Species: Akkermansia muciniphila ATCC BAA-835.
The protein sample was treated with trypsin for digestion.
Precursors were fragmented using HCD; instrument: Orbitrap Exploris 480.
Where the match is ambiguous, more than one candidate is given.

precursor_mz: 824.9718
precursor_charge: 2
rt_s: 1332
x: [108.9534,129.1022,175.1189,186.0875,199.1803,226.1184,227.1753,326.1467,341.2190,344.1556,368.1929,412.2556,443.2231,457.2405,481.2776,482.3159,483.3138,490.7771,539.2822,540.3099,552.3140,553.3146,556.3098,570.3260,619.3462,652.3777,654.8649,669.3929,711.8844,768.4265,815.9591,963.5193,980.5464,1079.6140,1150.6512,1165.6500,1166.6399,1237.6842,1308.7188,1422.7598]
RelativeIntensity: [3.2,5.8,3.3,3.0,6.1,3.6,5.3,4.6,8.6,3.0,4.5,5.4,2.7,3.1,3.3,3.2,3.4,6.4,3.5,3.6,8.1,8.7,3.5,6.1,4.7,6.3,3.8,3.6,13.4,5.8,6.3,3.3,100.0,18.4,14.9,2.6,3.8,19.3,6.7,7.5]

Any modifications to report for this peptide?
The answer is no.

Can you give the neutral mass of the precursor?
First m/z − 1.00728, then × 2: 1647.929 Da.

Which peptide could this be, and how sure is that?
LLNASAVPCKVHLGAR (firm, 99%)

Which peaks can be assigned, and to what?
175.1189: y1, 186.0875: int. NA, 199.1803: a2, 227.1753: b2, 341.2190: b3, 344.1556: int. NASA, 412.2556: b4, 481.2776: b5-H2O, 490.7771: y9^2+, 540.3099: y10^2+, 552.3140: b6-H2O, 553.3146: y5, 570.3260: b6, 619.3462: y12^2+, 654.8649: y13^2+, 669.3929: b7, 711.8844: y14^2+, 768.4265: y15^2+, 815.9591: parent-H2O^2+, 963.5193: y9-NH3, 980.5464: y9, 1079.6140: y10, 1150.6512: y11, 1237.6842: y12, 1308.7188: y13, 1422.7598: y14

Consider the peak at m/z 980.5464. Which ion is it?
m/z: 980.5464 | Ion: y9 | Description: the last 9 residues (PCKVHLGAR), charge 1+

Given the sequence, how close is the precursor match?
The m/z calculates to 824.9694, so the error is +2.9 ppm.